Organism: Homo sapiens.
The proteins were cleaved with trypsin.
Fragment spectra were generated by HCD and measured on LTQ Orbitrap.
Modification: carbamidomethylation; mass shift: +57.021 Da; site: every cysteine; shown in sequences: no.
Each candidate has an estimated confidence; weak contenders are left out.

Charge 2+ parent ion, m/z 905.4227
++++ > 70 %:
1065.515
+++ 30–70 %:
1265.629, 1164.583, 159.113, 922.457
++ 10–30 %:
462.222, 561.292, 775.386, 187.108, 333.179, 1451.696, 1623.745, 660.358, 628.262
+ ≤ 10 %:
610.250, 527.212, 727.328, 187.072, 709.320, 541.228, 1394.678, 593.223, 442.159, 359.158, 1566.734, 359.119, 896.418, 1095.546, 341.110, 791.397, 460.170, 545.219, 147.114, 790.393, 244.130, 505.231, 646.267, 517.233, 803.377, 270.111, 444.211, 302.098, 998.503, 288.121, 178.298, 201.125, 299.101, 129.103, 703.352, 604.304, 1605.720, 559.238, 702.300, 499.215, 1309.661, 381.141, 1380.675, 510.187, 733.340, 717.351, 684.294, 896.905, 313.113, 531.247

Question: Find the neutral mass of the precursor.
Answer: The expression (m/z − 1.00728) × 2 evaluates to 1808.831 Da.

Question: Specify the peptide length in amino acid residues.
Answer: Length: 17 residues.

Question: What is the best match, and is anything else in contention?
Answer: SVGDGETVE[Methyl]FDVVEGEK (probable)

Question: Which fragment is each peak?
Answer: 147.114: y1, 333.179: y3, 462.222: y4, 561.292: y5, 660.358: y6, 775.386: y7, 922.457: y8, 1065.515: y9, 1164.583: y10, 1265.629: y11, 1394.678: y12, 1451.696: y13, 1566.734: y14, 1623.745: y15, 187.108: b2, 244.130: b3, 359.158: b4, 545.219: b6, 646.267: b7, 129.103: y1-H2O, 444.211: y4-H2O, 717.351: y13-H2O 2+, 1605.720: y15-H2O, 803.377: y15-H2O 2+, 527.212: b6-H2O, 628.262: b7-H2O, 727.328: b8-H2O, 159.113: a2, 896.418: precursor-H2O 2+, 896.905: precursor-NH3 2+, 187.072: GE internal, 201.125: TV internal, 270.111: GET-H2O internal, 288.121: GET internal, 302.098: DGE internal, 359.119: GDGE internal, 505.231: VE[Methyl]FD internal

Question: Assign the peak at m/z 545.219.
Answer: The signal at m/z 545.219 is annotated b6: the first 6 residues (SVGDGE), charge 1+.

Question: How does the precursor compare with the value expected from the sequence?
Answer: Calculated m/z 905.4231 implies an error of -0.4 ppm.

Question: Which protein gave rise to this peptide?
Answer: Y-box-binding protein 1 (YBX1, P67809), residues 102 to 118; it is shared, with other genes numbering 2.

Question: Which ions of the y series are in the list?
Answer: y1, y3, y4, y5, y6, y7, y8, y9, y10, y11, y12, y13, y14 and y15.